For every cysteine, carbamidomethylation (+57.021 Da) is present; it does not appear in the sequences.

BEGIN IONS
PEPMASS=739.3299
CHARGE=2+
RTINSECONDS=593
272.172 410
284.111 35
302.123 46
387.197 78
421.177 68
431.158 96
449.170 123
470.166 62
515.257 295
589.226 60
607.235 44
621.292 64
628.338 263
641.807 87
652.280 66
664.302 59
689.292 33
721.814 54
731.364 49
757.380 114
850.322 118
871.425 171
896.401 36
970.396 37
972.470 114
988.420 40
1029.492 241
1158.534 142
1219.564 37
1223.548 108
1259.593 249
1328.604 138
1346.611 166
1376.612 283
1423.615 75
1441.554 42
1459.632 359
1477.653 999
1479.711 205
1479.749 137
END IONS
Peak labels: y2 = 272.172, y3 = 387.197, y4 = 515.257, y5 = 628.338, y6 = 757.380, y7 = 871.425, y8 = 972.470, y9 = 1029.492, y10 = 1158.534, y11 = 1259.593, y12 = 1346.611, b4 = 449.170, b6 = 607.235, b8 = 850.322, y11-H2O 2+ = 621.292, y12-H2O = 1328.604, b4-H2O = 431.158, b6-H2O = 589.226, a4 = 421.177, prec = 1477.653
Plausible peptides:
#1 MSTEGTNEIQDPR 99%
Mods: none; Theoretical neutral mass: 1476.6515 Da; Share of listed intensity explained: 68%; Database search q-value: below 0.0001; Organism: Akkermansia muciniphila; Precursor neutral mass: 1476.645 Da

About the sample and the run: organism=Akkermansia muciniphila ATCC BAA-835. Sample details: strain: ATCC BAA-835; treatment: monoculture; medium: BHI base medium; material: cell pellet; time: 24 h. Digestion: trypsin. Source instrument: timsTOF Pro.